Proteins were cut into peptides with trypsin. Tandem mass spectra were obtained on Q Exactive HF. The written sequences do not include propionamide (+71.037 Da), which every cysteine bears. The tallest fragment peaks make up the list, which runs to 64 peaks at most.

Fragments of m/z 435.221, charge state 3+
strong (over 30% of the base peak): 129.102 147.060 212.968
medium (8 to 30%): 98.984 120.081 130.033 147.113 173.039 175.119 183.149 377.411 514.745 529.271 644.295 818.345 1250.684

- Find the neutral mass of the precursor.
  Result 1302.641 Da; calc: (m/z − 1.00728) × 3.

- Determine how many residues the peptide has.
  11 residues in total.

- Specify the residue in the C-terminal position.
  Lysine (K).

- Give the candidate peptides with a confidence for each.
  KFPLCDGSHTK
P(correct): 99%

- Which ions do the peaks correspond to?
  * 120.081 = Imm-F
* 129.102 = y1-H2O
* 147.113 = y1
* 514.745 = y9++
* 529.271 = y5
* 644.295 = y6
* 818.345 = y7